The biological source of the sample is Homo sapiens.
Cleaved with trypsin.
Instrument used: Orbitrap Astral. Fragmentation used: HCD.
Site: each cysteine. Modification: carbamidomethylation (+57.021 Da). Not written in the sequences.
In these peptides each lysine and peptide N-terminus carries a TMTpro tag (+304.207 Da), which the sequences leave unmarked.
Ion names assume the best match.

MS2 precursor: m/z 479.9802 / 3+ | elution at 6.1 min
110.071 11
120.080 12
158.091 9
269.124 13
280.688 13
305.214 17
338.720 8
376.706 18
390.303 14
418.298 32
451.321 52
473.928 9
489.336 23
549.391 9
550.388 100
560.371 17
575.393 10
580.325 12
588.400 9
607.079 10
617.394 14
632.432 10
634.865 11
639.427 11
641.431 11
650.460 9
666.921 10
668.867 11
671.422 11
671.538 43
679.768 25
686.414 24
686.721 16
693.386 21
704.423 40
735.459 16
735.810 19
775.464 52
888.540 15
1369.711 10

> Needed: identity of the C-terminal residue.
K (lysine).

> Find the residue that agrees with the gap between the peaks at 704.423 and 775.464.
Between the peaks lies a gap of 71.041, matching alanine (A), for which the residue mass is 71.037.

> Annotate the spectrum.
[(451.321, "y1 +K"), (550.388, "y2 +V"), (418.298, "b1 +L"), (489.336, "b2 +A"), (560.371, "b3 +A"), (617.394, "b4 +G"), (704.423, "b5 +S"), (775.464, "b6 +A"), (888.540, "b7 +I"), (686.414, "b5-H2O"), (390.303, "a1"), (305.214, "intact tag")]

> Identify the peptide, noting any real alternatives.
- LAAGSAIVK - high

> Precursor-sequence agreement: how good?
That is an error of -1.7 ppm, since the calculated m/z is 479.9810.

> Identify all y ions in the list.
y1 and y2.

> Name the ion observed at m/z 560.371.
The peak at m/z 560.371 belongs to b3, i.e. the first 3 residues (LAA), charge 1+.